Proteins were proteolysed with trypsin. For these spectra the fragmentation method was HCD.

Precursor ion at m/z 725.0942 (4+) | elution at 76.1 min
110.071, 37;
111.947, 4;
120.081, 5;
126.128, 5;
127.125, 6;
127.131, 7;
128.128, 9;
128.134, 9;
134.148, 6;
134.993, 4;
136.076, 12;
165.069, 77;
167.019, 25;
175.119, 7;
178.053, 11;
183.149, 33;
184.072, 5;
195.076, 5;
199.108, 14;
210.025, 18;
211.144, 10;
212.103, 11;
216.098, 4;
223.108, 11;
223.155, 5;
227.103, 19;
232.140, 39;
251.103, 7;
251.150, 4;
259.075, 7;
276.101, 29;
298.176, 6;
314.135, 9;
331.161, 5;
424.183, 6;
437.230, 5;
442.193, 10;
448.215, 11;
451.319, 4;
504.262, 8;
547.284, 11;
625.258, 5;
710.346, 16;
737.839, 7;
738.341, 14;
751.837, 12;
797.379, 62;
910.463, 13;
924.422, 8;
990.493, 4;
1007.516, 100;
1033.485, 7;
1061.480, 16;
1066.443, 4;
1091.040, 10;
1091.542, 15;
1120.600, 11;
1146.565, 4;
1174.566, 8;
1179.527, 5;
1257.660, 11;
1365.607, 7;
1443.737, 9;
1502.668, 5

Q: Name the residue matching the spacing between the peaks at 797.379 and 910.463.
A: Taking the difference yields 113.084, in agreement with leucine or isoleucine (L/I), residue mass 113.084.

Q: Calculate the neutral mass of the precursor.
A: With 1.00728 as the proton mass, (m/z − 1.00728) × 4 = 2896.348 Da.

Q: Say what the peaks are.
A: y1 +R (175.119); y2 +G (232.140); y4 +TD (448.215); y5 +V (547.284); y6 +Y (710.346); y7 +S (797.379); y8 +I (910.463); y9 +P (1007.516); y9^2 (504.262); y10 +I (1120.600); y11 +H (1257.660); y12 +W (1443.737); y19^2 (1091.040); b2 +M[+15.9949]Q (276.101); y4-NH3^2 (216.098); y9-NH3 (990.493); y20-NH3^2 (1146.565); b2-CH4SO (212.103); b2-NH3 (259.075); internal IP-CO (183.149); internal PE-CO (199.108); internal IP (211.144); internal SY-CO (223.108); internal HL-CO (223.155); internal PE (227.103); internal SY (251.103); internal HL (251.150); internal PIS (298.176); internal PES (314.135); internal HLW (437.230); internal QPES (442.193); internal PSDTSH (625.258); immonium H (110.071); immonium Y (136.076); y19^2 M+1 (1091.542)

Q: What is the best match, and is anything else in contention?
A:
1. M[+15.9949]QPESQPSDTSHLWHIPISYVTDGR | 0.99

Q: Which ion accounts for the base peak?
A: Assignment for m/z 1007.516: y9, i.e. the last 9 residues (PISYVTDGR), charge 1+.

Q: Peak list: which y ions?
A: y1, y2, y4, y5, y6, y7, y8, y9, y10, y11, y12 and y19.

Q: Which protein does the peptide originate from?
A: Leucyl-cystinyl aminopeptidase (Lnpep, Q8C129, Mus musculus), residues 639 to 663.

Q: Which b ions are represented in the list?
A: b2.